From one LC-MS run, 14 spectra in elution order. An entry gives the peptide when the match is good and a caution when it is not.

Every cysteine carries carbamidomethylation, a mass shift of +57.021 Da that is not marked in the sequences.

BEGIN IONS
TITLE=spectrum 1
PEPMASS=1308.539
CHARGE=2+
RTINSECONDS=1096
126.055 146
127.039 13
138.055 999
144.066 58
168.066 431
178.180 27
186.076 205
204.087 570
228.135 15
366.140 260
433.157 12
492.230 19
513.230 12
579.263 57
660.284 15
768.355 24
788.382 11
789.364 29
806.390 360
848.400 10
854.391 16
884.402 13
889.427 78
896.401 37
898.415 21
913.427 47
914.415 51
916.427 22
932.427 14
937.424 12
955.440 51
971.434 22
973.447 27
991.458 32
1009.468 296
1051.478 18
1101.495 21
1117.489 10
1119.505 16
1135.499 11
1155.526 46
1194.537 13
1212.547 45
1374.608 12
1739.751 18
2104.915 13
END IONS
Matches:
- N(+1809.67)ISSEEK - 0.90
Fragment assignments: 138.055 is ox HexNAc fragment, 144.066 is ox HexNAc fragment, 168.066 is ox HexNAc-2H2O, 186.076 is ox HexNAc-H2O, 204.087 is ox HexNAc, 228.135 is b2, 366.140 is ox HexHexNAc, 433.157 is SSEE internal, 492.230 is y4, 513.230 is b5-H2O, 579.263 is y5, 660.284 is b6, 806.390 is Y0, 1009.468 is Y1, 1155.526 is Y1+Fuc, 1212.547 is Y2, 1374.608 is Y3

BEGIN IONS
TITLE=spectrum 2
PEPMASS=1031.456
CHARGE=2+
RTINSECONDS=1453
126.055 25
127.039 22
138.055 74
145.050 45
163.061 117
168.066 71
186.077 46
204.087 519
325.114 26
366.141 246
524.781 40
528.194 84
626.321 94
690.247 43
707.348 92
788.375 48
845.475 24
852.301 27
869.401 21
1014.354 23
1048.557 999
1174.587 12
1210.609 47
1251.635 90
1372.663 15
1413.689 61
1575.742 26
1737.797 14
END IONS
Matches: no peptide assigned

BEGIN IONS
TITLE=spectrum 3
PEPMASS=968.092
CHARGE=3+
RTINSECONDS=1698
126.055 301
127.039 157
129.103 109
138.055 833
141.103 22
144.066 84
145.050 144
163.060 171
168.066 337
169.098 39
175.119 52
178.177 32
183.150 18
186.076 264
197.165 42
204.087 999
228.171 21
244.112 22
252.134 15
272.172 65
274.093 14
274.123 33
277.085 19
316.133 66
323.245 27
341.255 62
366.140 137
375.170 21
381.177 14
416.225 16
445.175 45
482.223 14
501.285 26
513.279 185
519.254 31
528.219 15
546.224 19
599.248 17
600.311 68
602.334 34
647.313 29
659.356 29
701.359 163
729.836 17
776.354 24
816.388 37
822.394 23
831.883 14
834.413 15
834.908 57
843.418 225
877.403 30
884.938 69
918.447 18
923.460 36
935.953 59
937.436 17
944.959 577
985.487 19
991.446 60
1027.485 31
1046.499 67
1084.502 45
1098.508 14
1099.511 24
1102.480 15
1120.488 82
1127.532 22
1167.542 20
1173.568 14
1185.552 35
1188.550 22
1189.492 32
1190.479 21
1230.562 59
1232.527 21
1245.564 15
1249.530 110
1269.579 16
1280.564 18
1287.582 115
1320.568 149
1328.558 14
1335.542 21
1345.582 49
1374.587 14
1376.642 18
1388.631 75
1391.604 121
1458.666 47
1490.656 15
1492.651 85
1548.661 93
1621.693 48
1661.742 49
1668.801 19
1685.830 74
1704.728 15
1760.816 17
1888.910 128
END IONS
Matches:
- KVICTGPN(+1216.42)DTSPGSPR - 0.90
Fragment assignments: 138.055 is ox HexNAc fragment, 144.066 is ox HexNAc fragment, 168.066 is ox HexNAc-2H2O, 175.119 is y1, 186.076 is ox HexNAc-H2O, 204.087 is ox HexNAc, 228.171 is b2, 272.172 is y2, 274.123 is IC internal, 323.245 is b3-H2O, 341.255 is b3, 366.140 is ox HexHexNAc, 375.170 is ICT internal, 416.225 is y4, 501.285 is b4, 513.279 is y5, 600.311 is y6, 602.334 is b5, 659.356 is b6, 701.359 is y7, 729.836 is y14++, 816.388 is y8, 843.418 is Y0++, 944.959 is Y1++, 985.487 is b9, 1027.485 is y10, 1046.499 is Y2++, 1084.502 is y11, 1127.532 is Y3++, 1167.542 is y12-H2O, 1173.568 is b11, 1185.552 is y12, 1328.558 is y13-NH3, 1345.582 is y13, 1458.666 is y14, 1685.830 is Y0, 1888.910 is Y1

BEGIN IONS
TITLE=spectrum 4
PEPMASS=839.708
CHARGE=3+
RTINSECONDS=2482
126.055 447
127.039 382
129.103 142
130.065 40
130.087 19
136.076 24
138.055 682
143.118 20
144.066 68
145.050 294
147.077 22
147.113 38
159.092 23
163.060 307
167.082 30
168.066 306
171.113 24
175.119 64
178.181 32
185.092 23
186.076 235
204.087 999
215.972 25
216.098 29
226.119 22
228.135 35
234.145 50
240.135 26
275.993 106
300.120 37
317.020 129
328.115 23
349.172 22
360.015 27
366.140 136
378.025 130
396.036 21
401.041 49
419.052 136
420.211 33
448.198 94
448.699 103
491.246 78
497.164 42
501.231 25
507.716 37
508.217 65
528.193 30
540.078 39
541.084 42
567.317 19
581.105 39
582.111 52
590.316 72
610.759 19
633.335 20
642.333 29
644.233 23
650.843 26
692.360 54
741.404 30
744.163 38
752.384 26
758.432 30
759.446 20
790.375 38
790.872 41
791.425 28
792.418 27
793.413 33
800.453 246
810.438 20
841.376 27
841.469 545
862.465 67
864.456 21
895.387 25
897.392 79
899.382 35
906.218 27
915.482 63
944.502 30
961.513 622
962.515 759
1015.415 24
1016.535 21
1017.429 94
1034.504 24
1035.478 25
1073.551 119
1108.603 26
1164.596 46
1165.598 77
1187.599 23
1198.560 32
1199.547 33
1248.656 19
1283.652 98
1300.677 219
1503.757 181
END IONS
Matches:
- LN(+1216.42)GTDPIVAADSK - 0.90
Fragment assignments: 129.103 is y1-H2O, 130.087 is y1-NH3, 138.055 is ox HexNAc fragment, 144.066 is ox HexNAc fragment, 147.113 is y1, 168.066 is ox HexNAc-2H2O, 186.076 is ox HexNAc-H2O, 204.087 is ox HexNAc, 228.135 is b2, 234.145 is y2, 349.172 is y3, 366.140 is ox HexHexNAc, 420.211 is y4, 491.246 is y5, 501.231 is b5, 528.193 is ox Hex2HexNAc, 567.317 is PIVAAD internal, 590.316 is y6, 650.843 is Y0++, 752.384 is Y1++, 793.413 is b8-NH3, 800.453 is y8, 810.438 is b8, 864.456 is b9-NH3, 915.482 is y9, 1016.535 is y10, 1073.551 is y11, 1187.599 is y12, 1300.677 is Y0, 1503.757 is Y1

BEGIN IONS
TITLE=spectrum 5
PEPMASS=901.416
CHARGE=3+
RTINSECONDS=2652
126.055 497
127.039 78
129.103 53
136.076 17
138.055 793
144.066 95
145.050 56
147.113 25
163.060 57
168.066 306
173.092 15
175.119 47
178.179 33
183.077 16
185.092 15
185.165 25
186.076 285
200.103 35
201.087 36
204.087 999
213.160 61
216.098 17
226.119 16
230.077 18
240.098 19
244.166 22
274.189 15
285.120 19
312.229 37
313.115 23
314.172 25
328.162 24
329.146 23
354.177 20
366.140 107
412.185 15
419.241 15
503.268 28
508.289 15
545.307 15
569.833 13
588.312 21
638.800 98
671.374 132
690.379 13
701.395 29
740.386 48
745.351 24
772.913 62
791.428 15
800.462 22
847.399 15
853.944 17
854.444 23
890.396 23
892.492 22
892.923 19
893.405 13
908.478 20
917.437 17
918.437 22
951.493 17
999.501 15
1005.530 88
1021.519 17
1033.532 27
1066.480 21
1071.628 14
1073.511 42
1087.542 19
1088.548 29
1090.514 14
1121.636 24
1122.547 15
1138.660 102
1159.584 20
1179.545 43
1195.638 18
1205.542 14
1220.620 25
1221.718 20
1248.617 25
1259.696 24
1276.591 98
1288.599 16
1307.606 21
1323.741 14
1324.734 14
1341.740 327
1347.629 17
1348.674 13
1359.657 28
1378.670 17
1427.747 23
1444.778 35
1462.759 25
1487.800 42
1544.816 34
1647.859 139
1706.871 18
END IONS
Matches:
- AN(+1257.45)STGTLVITNPTR - 0.90
Fragment assignments: 138.055 is ox HexNAc fragment, 144.066 is ox HexNAc fragment, 168.066 is ox HexNAc-2H2O, 175.119 is y1, 185.165 is LV-CO internal, 186.076 is ox HexNAc-H2O, 204.087 is ox HexNAc, 213.160 is LV internal, 216.098 is TN internal, 366.140 is ox HexHexNAc, 588.312 is y5, 701.395 is y6, 800.462 is y7, 1259.696 is y12, 1444.778 is Y0, 1647.859 is Y1

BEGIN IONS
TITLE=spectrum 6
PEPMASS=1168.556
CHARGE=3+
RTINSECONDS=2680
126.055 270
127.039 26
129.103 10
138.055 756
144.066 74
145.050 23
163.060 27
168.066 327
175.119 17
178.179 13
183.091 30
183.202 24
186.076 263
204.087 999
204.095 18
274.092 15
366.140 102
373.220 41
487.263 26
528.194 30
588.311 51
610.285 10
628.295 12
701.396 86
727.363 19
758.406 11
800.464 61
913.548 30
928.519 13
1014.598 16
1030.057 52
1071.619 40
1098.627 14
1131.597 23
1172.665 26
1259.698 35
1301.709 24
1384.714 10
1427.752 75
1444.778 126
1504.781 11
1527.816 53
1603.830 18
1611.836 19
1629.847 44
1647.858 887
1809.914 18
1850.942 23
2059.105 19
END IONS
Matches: no reliable match

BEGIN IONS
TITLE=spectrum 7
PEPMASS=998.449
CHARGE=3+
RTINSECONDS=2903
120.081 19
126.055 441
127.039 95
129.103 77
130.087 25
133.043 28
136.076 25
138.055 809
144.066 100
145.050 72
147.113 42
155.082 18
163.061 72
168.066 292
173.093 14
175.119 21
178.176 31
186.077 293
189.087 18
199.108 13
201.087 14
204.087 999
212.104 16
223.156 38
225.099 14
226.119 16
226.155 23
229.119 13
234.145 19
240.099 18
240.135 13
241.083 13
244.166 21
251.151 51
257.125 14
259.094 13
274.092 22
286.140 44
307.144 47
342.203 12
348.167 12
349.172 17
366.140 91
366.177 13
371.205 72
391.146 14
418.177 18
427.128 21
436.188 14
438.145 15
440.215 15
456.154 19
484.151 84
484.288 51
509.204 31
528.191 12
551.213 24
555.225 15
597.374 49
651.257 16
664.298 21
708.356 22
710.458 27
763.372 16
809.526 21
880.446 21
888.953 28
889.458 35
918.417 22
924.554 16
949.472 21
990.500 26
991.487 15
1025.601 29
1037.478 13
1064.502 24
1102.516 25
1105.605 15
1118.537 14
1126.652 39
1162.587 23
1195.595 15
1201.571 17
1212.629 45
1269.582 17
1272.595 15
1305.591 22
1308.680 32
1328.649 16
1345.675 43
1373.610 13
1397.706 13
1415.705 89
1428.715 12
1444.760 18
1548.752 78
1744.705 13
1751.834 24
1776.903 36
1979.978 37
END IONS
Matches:
- FTCN(+1216.42)QTTDVIIIHSK - 0.90
Fragment assignments: 120.081 is F immonium, 129.103 is y1-H2O, 130.087 is y1-NH3, 133.043 is C(cam) immonium, 138.055 is ox HexNAc fragment, 144.066 is ox HexNAc fragment, 147.113 is y1, 168.066 is ox HexNAc-2H2O, 186.077 is ox HexNAc-H2O, 204.087 is ox HexNAc, 223.156 is IH-CO internal, 225.099 is HS internal, 234.145 is y2, 251.151 is IH internal, 366.140 is ox HexHexNAc, 371.205 is y3, 391.146 is b3-H2O, 484.288 is y4, 528.191 is ox Hex2HexNAc, 597.374 is y5, 651.257 is b5, 710.458 is y6, 763.372 is b13-H2O++, 809.526 is y7, 888.953 is Y0++, 889.458 is Y0++ isotope, 924.554 is y8, 990.500 is Y1++, 1025.601 is y9, 1126.652 is y10, 1776.903 is Y0, 1979.978 is Y1

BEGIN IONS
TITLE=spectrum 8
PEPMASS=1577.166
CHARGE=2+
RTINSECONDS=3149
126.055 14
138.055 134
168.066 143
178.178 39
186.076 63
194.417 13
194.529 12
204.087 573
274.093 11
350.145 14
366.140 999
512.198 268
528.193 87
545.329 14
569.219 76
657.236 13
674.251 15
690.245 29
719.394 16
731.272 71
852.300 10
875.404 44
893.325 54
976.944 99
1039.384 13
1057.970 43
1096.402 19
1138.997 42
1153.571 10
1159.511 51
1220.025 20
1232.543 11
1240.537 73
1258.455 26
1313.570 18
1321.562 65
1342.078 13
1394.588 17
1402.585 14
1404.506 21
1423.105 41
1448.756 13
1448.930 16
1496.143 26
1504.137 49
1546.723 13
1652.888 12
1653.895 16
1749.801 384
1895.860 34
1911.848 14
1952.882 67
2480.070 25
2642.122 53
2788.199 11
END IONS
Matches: no peptide assigned

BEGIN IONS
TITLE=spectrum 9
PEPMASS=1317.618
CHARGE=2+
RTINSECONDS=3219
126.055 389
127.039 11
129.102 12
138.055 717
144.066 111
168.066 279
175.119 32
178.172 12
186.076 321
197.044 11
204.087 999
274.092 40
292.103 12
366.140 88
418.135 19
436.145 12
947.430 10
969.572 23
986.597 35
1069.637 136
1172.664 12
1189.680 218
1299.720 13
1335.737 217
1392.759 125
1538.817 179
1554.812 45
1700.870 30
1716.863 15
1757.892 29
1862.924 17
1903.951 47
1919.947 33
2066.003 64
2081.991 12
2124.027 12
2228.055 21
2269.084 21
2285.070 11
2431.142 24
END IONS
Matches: unknown

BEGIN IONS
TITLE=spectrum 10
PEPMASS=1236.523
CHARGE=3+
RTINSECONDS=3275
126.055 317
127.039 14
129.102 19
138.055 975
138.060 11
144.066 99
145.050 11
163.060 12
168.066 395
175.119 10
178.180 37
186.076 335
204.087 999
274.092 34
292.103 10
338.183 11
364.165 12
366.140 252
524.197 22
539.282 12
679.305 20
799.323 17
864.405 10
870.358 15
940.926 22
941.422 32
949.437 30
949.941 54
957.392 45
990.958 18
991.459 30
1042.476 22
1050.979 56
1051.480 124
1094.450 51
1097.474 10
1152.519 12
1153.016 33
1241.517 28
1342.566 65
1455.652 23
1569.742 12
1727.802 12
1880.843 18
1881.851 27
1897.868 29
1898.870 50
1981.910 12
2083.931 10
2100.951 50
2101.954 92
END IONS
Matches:
- GNGTLITFHSAFQCCGK plus an N-glycan near 1810 Da; its composition is open - 0.90
Fragment assignments: 129.102 is y1-H2O, 138.055 is ox HexNAc fragment, 144.066 is ox HexNAc fragment, 168.066 is ox HexNAc-2H2O, 186.076 is ox HexNAc-H2O, 204.087 is ox HexNAc, 364.165 is y3, 366.140 is ox HexHexNAc, 524.197 is y4, 539.282 is b6-NH3, 799.323 is y6, 870.358 is y7, 949.437 is Y0++, 949.941 is Y0++ isotope, 957.392 is y8, 1050.979 is Y1++, 1051.480 is Y1++ isotope, 1094.450 is y9, 1152.519 is Y2++, 1241.517 is y10, 1342.566 is y11, 1455.652 is y12, 1897.868 is Y0, 1898.870 is Y0 isotope, 2100.951 is Y1, 2101.954 is Y1 isotope

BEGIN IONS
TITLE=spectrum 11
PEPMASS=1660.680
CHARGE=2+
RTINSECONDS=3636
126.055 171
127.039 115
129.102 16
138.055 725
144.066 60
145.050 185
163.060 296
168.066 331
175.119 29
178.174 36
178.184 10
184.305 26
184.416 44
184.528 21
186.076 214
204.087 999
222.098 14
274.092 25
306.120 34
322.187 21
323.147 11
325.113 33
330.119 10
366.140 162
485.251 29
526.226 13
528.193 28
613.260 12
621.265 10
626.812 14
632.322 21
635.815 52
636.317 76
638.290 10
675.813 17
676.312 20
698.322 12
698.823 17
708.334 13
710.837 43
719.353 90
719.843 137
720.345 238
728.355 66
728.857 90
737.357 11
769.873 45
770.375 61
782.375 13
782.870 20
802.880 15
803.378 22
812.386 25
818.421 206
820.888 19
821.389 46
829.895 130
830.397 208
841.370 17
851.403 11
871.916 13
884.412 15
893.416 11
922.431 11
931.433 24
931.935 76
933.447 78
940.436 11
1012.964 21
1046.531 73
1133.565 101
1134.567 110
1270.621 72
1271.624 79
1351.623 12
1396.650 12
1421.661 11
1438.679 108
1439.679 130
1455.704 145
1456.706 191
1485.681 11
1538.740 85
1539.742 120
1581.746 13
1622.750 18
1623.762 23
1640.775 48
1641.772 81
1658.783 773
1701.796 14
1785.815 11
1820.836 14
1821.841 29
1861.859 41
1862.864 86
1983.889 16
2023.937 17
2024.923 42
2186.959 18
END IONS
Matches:
- AN(+1864.63)HSLDVSFYFR - 0.90
Fragment assignments: 138.055 is ox HexNAc fragment, 144.066 is ox HexNAc fragment, 168.066 is ox HexNAc-2H2O, 175.119 is y1, 186.076 is ox HexNAc-H2O, 204.087 is ox HexNAc, 306.120 is b3-NH3, 322.187 is y2, 323.147 is b3, 366.140 is ox HexHexNAc, 485.251 is y3, 528.193 is ox Hex2HexNAc, 621.265 is b6-NH3, 626.812 is y10-H2O++, 632.322 is y4, 635.815 is y10++, 636.317 is y10++ isotope, 638.290 is b6, 719.353 is y5, 728.355 is Y0++, 728.857 is Y0++ isotope, 737.357 is b7, 818.421 is y6, 829.895 is Y1++, 830.397 is Y1++ isotope, 931.433 is Y2++, 933.447 is y7, 1046.531 is y8, 1133.565 is y9, 1134.567 is y9 isotope, 1270.621 is y10, 1271.624 is y10 isotope, 1455.704 is Y0, 1456.706 is Y0 isotope, 1658.783 is Y1, 1861.859 is Y2, 1862.864 is Y2 isotope

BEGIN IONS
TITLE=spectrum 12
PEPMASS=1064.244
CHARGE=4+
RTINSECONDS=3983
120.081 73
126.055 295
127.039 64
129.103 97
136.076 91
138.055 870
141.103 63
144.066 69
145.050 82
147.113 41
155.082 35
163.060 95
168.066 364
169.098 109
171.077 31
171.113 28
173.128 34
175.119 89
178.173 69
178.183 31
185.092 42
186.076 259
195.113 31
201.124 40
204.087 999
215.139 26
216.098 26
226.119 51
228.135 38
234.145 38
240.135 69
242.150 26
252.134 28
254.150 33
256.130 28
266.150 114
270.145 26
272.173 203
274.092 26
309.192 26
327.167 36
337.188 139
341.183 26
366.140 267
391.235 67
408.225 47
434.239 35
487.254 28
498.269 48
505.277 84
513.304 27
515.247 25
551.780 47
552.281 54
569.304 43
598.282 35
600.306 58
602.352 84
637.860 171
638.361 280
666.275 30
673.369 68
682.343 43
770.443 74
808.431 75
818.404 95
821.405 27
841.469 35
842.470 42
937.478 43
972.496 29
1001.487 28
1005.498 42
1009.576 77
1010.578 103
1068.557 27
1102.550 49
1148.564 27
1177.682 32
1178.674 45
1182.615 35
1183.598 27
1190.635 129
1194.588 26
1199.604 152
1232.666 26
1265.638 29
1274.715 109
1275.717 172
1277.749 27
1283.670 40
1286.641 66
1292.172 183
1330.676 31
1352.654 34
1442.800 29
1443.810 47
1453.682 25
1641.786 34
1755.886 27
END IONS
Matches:
- NLSVVILGASDKDLHPNTDPFK, glycosylated (about 1874 Da of glycan, composition uncertain) - 0.90
Fragment assignments: 120.081 is F immonium, 129.103 is y1-H2O, 138.055 is ox HexNAc fragment, 144.066 is ox HexNAc fragment, 147.113 is y1, 168.066 is ox HexNAc-2H2O, 171.113 is LG internal, 173.128 is LS-CO internal, 186.076 is ox HexNAc-H2O, 201.124 is LS internal, 204.087 is ox HexNAc, 216.098 is NT internal, 228.135 is b2, 242.150 is LGA internal, 366.140 is ox HexHexNAc, 391.235 is y3, 513.304 is b5, 818.404 is y7, 821.405 is y15++, 1068.557 is y9, 1190.635 is Y0++, 1292.172 is Y1++, 1641.786 is y15

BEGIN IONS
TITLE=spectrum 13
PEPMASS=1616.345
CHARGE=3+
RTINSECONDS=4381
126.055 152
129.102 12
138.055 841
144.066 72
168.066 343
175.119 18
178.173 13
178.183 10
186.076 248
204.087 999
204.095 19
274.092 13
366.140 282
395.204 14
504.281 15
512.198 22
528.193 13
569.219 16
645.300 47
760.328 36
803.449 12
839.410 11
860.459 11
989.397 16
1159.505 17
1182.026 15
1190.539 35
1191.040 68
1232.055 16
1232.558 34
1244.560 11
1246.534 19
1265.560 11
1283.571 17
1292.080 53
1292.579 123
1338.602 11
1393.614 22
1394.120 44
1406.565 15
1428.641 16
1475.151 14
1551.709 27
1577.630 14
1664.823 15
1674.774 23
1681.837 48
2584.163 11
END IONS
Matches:
- FKLDWLGNCSGLNDDSYGYR plus an N-glycan near 2467 Da; its composition is open - 0.90
Fragment assignments: 138.055 is ox HexNAc fragment, 144.066 is ox HexNAc fragment, 168.066 is ox HexNAc-2H2O, 175.119 is y1, 186.076 is ox HexNAc-H2O, 204.087 is ox HexNAc, 366.140 is ox HexHexNAc, 395.204 is y3, 504.281 is b4, 512.198 is ox HexHexNAcFuc, 528.193 is ox Hex2HexNAc, 645.300 is y5, 760.328 is y6, 803.449 is b6, 860.459 is b7, 989.397 is y8, 1159.505 is y10, 1190.539 is Y0++, 1191.040 is Y0++ isotope, 1246.534 is y11, 1292.080 is Y1++, 1292.579 is Y1++ isotope, 1393.614 is Y2++, 1394.120 is Y2++ isotope, 1406.565 is y12, 1577.630 is y14

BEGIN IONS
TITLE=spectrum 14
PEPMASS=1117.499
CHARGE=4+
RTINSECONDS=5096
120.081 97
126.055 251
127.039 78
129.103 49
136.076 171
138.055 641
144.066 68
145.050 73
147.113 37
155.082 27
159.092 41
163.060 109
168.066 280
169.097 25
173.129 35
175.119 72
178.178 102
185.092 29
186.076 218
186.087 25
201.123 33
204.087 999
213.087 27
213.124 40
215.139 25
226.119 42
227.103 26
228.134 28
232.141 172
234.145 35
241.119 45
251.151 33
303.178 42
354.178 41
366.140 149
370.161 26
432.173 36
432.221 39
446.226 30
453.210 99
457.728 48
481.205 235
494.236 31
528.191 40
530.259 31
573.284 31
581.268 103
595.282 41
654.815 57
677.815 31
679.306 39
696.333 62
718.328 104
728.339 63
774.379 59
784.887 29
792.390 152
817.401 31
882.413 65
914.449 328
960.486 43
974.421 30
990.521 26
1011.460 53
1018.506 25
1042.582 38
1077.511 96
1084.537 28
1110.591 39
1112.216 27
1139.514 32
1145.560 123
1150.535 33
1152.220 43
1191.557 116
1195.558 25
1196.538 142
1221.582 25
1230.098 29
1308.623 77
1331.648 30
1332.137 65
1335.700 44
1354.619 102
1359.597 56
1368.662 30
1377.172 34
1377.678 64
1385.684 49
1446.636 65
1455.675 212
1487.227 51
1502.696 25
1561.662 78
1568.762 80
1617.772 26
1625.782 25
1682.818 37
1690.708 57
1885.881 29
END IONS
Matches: not identified

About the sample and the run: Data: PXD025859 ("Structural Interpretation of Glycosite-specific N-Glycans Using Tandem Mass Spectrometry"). The study develops StrucGP, an algorithm for interpreting site-specific N-glycan structures on intact glycopeptides from tandem mass spectra. Intact glycopeptides from mouse brain, Drosophila cells and a mixture of four standard glycoproteins were analysed, using different combinations of desalting and enrichment columns and exoglycosidase digestions (sialidase, fucosidase, hexosaminidase, galactosidase) to validate the structure assignments. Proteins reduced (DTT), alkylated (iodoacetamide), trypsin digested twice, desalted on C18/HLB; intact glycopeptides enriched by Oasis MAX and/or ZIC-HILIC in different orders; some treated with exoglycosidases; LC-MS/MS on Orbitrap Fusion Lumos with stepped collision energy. Recorded for this sample: organism: Mus musculus; material: brain; treatment: untreated; extract: MAX glycopeptide enrichment. Digestion: trypsin. The measurements used Orbitrap Fusion Lumos as the mass spectrometer and HCD for fragmentation.